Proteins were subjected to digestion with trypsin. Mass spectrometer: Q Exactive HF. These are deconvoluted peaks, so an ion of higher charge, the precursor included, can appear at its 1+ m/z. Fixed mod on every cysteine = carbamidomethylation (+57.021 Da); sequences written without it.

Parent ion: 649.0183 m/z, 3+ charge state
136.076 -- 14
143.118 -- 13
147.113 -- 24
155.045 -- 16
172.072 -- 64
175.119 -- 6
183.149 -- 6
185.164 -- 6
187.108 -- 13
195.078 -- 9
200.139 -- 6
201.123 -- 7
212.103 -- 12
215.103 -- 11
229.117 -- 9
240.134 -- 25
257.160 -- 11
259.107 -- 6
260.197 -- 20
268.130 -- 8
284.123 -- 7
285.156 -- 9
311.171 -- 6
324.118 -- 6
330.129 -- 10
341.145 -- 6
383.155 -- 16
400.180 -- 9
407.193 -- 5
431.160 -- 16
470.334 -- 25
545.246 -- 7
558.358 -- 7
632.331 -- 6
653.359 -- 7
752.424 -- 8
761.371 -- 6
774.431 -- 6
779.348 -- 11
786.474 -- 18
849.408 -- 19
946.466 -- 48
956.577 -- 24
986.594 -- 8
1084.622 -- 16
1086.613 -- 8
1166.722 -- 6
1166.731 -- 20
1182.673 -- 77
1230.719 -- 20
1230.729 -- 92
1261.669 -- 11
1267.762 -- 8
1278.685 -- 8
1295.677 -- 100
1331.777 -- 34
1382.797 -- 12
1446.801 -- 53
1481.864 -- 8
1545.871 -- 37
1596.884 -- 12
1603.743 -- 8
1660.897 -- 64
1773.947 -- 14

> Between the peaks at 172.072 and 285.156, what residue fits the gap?
The gap amounts to 113.084; the matching residue is leucine or isoleucine (L/I) at residue mass 113.084.

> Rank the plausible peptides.
  GNIDVDTPFGAM(+15.99)KLPIIK	99%

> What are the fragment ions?
y11 (1230.729), y15 (1660.897), b2 (172.072), y13 (1446.801), y14 (1545.871), y12 (1331.777), y4 (470.334), y1 (147.113), y2 (260.197), y11-CH4SO (1166.731), b2-NH3 (155.045), b4-NH3 (383.155), int(DV-CO) (187.108), y13-CH4SO (1382.797), a3 (257.160), int(DV) (215.103), int(DVD) (330.129), b3 (285.156), b4 (400.180), int(ID) (229.117), b3-NH3 (268.130), y14-CH4SO (1481.864), int(ID-CO) (201.123)

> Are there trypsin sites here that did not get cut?
Yes: after K13 (1 in all).